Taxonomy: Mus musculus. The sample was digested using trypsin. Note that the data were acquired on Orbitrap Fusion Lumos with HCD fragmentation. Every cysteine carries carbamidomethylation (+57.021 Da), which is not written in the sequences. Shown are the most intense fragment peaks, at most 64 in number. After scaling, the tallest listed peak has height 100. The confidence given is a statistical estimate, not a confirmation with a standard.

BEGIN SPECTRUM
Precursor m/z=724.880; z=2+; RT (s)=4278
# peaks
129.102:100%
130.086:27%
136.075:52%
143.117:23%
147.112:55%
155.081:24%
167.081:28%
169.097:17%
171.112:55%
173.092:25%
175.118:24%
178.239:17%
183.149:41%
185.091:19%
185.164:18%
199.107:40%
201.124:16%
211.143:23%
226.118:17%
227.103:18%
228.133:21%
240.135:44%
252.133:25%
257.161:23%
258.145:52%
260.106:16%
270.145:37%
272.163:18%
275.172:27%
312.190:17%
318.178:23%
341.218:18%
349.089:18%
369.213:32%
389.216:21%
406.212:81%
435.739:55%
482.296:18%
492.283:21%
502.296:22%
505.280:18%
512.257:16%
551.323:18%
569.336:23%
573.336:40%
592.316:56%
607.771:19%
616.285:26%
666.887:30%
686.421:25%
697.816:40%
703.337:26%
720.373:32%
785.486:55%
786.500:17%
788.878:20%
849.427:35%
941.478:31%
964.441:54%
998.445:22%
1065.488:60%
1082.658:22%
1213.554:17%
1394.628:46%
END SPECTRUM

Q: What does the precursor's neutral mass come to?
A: With 1.00728 as the proton mass, (m/z − 1.00728) × 2 = 1447.745 Da.

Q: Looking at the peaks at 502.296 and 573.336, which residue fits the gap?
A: Gap: 71.040 | Match: alanine (A) | Residue mass: 71.037

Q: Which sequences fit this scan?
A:
  QAS(+79.97)PSIVIALAGNK (very strong)

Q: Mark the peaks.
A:
129.102,y1-H2O
130.086,y1-NH3
147.112,y1
318.178,y3
349.089,b3-H2O
389.216,y4
502.296,y5
573.336,y6
686.421,y7
785.486,y8
1082.658,y11

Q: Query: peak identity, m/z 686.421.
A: m/z 686.421 is identified as y7, representing the last 7 residues (IALAGNK), charge 1+.

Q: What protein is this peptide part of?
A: Ras-related protein Rab-5B (Rab5b, P61021), residues 121 to 134.

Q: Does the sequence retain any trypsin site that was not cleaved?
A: Count: 0.